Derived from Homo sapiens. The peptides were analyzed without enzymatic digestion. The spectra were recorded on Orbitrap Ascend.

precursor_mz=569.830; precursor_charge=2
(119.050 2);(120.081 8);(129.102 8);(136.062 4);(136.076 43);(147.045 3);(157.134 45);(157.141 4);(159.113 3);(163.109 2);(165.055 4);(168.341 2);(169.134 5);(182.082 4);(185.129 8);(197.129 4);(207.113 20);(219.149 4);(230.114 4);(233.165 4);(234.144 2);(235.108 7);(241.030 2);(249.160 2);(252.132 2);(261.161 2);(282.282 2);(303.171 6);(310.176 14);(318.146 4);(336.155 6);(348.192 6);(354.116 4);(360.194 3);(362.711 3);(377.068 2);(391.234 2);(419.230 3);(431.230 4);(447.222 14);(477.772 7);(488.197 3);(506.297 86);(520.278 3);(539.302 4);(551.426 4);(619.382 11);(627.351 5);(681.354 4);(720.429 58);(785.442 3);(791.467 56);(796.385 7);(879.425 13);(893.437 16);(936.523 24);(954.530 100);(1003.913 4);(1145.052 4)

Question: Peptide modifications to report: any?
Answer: No, none.

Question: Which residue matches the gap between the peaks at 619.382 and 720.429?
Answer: Difference 101.047, in line with threonine (T) (residue mass 101.048).

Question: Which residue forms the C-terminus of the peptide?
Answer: Lysine (K).

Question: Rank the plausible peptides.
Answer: AIYATIPVYK
Estimated probability: 0.99

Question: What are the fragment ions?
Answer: 954.530 (y8); 506.297 (y4); 720.429 (y6); 791.467 (y7); 157.134 (a2); 136.076 (immonium Y); 936.523 (y8-H2O); 207.113 (int. YA-CO); 310.176 (y2); 619.382 (y5); 185.129 (b2); 129.102 (y1-H2O); 477.772 (y8²⁺); 235.108 (int. YA); 336.155 (int. YAT); 348.192 (b3); 169.134 (int. PV-CO); 197.129 (int. PV); 318.146 (int. YAT-H2O); 520.278 (b5); 419.230 (b4); 360.194 (int. PVY); 391.234 (y3-H2O)

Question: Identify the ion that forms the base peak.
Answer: m/z 954.530, ion y8, the last 8 residues (YATIPVYK), charge 1+.

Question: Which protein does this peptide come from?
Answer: Cleavage and polyadenylation specificity factor subunit 2 (CPSF2, Q9P2I0), residues 83 to 92.

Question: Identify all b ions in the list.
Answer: b2, b3, b4 and b5.